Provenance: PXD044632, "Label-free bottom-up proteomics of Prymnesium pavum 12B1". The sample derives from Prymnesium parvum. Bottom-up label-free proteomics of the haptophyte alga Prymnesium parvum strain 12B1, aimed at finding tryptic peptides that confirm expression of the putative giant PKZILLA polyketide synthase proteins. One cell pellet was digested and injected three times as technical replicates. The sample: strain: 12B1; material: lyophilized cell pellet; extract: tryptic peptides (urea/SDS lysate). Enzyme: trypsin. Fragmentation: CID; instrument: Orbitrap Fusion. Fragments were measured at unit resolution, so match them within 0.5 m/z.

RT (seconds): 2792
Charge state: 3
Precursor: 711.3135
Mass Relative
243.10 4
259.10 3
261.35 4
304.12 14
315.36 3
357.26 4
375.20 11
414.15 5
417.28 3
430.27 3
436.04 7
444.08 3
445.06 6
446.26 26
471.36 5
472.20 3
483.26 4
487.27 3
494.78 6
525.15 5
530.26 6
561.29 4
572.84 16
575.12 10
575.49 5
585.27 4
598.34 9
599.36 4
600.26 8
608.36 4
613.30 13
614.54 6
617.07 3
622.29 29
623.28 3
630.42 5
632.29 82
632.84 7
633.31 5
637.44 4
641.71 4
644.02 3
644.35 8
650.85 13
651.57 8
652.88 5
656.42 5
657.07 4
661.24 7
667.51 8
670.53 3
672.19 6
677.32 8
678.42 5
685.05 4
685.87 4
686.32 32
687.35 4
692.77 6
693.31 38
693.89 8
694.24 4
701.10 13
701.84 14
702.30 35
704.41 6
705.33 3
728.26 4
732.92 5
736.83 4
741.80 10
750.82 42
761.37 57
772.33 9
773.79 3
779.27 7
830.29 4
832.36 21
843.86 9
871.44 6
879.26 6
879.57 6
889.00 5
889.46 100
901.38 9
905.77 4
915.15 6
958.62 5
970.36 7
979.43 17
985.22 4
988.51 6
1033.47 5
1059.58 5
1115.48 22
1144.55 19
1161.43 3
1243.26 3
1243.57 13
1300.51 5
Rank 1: KEGDDVGAEGDAVGAEGEAAER
Est. probability: 99%
Elemental formula: C84H134N26O39; Error: -5.4 ppm; Share of listed intensity explained: 57%
Ion assignments:
889.46 → y9
632.29 → y6
761.37 → y7
750.82 → b16 2+
686.32 → b15 2+
622.29 → b13 2+
446.26 → y4
832.36 → y8
1144.55 → b12
979.43 → b21 2+
572.84 → b12 2+
304.12 → y2
613.30 → b13-H2O 2+
650.85 → b14 2+
1243.57 → b13
375.20 → y3
741.80 → b16-H2O 2+
843.86 → b18 2+
772.33 → b8
901.38 → b9
677.32 → b15-H2O 2+
644.35 → b6
871.44 → y9-H2O
988.51 → y10
530.26 → y11 2+
1300.51 → b14
1059.58 → y11
430.27 → b4